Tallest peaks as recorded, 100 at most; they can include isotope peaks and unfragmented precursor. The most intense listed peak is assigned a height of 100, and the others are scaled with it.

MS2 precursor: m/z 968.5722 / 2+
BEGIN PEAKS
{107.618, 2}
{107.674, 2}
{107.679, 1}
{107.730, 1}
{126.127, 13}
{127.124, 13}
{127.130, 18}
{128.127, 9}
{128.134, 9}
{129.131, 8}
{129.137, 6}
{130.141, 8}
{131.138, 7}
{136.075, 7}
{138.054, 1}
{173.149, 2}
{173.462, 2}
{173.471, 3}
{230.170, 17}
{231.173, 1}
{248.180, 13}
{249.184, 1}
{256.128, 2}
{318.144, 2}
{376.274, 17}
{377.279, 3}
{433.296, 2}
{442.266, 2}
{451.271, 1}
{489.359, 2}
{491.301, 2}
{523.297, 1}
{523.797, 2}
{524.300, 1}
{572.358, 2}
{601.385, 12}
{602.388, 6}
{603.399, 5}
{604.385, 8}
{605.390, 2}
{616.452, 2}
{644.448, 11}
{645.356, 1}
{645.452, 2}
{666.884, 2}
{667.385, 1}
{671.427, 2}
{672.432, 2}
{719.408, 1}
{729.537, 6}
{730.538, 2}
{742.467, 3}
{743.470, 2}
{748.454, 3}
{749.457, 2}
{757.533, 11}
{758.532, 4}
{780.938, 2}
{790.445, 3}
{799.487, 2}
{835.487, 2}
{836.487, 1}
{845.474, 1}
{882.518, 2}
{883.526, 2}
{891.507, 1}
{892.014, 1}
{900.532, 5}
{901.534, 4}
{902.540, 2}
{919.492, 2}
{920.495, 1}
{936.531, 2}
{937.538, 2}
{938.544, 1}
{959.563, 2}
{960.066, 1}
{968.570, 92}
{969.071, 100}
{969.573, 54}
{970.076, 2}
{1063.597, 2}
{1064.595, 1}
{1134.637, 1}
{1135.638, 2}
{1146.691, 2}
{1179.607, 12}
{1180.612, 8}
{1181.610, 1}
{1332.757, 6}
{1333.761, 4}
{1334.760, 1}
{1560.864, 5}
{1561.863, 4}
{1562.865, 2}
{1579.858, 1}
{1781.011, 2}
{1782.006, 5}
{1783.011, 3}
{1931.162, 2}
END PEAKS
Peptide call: [TMT6plex]-GK[TMT6plex]IPYEADLDK[TMT6plex] - 99%
Modifications: a TMT 6/10/11-plex tag on the N-terminus, a TMT 6/10/11-plex tag on K2 and a TMT 6/10/11-plex tag on K11
Calculated mass: 1935.1286 Da
Mass error: +0.7 ppm
Share of listed intensity explained: 79%
Bonds covered: 8 of 10
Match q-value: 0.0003
Protein: 2-nitropropane dioxygenase-like protein (CTHT_0038630, G0S8M6)
Protein positions: 289-299
Precursor neutral mass: 1935.130 Da
Peak assignments: 969.071 (parent++ isotope); 968.570 (parent++); 969.573 (parent++ 2nd isotope); 127.130 (reporter); 230.170 (whole tag); 376.274 (y1); 126.127 (reporter); 127.124 (reporter); 1179.607 (y8); 644.448 (b2); 757.533 (b3); 128.127 (reporter); 128.134 (reporter); 1180.612 (y8 isotope); 130.141 (reporter); 604.385 (y3); 129.131 (reporter); 136.075 (Y immonium); 131.138 (reporter); 129.137 (reporter); 1332.757 (b8); 729.537 (a3); 1560.864 (b10); 1561.863 (b10 isotope); 758.532 (b3 isotope); 1333.761 (b8 isotope); 790.445 (y5); 377.279 (y1 isotope); 491.301 (y2); 645.452 (b2 isotope); 1146.691 (b6); 605.390 (y3 isotope); 959.563 (parent-H2O++); 616.452 (a2); 730.538 (a3 isotope); 1562.865 (b10 2nd isotope); 666.884 (b8++); 970.076 (parent++ 3rd isotope); 780.938 (b10++); 919.492 (y6); 231.173 (whole tag isotope); 667.385 (b8++ isotope); 1334.760 (b8 2nd isotope); 719.408 (y4); 1181.610 (y8 2nd isotope); 960.066 (parent-H2O++ isotope); 920.495 (y6 isotope)

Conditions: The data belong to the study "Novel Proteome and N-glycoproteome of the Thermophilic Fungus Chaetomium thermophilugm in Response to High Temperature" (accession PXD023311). Sample origin: Thermochaetoides thermophila. Recorded for this sample: strain: CGMCC 3.17990; material: mycelium; medium: CCM medium; time: 3 days growth; temperature: 30, 50 and 55 °C mixed in one TMT set; fraction: 18. The protease used was trypsin. Acquisition: HCD on Q Exactive Plus.